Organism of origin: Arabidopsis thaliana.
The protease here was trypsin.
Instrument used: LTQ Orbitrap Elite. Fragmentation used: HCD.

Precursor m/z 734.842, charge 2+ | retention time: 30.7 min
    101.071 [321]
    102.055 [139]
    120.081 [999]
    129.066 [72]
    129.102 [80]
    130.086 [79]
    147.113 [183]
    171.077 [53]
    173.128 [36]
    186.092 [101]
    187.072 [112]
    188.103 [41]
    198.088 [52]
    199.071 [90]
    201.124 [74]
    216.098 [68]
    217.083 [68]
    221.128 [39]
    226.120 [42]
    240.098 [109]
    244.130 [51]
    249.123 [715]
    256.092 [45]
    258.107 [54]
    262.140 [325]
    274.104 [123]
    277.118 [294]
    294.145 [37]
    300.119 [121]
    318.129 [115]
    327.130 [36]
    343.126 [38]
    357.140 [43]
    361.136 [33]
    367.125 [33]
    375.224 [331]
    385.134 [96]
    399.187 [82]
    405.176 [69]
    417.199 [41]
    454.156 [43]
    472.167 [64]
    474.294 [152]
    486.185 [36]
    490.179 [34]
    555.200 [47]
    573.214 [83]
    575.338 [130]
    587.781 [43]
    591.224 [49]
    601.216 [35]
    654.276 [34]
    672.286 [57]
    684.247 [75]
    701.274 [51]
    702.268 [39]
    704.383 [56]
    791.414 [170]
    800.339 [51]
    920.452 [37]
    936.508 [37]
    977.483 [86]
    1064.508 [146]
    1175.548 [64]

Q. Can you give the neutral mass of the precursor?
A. 1467.669 Da. Working: subtract the proton mass 1.00728 from the m/z, then multiply by 2.

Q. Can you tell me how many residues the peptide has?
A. 13 residues in total.

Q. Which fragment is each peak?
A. 147.113 is y(1); 262.140 is y(2); 375.224 is y(3); 474.294 is y(4); 575.338 is y(5); 704.383 is y(6); 791.414 is y(7); 920.452 is y(8); 977.483 is y(9); 1064.508 is y(10); 277.118 is b(2); 405.176 is b(3); 129.102 is y(1)-H2O; 130.086 is y(1)-NH3; 244.130 is y(2)-H2O; 1175.548 is y(11)-NH3; 587.781 is y(11)-H2O++; 249.123 is a(2); 173.128 is int TV-CO; 187.072 is int GE; 188.103 is int QS-CO; 198.088 is int QS-H2O; 199.071 is int ES-H2O; 201.124 is int TV; 216.098 is int QS; 217.083 is int ES; 240.098 is int EQ-H2O; 256.092 is int SGE-H2O; 258.107 is int EQ; 274.104 is int SGE; 300.119 is int SET-H2O; 318.129 is int SET; 361.136 is int SGES; 417.199 is int SETV; 101.071 is imm. Q; 102.055 is imm. E; 120.081 is imm. F

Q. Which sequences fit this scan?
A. FEQSGESETVLDK (almost certain)

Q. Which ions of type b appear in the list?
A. b2 and b3.

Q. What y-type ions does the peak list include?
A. y1, y2, y3, y4, y5, y6, y7, y8, y9 and y10.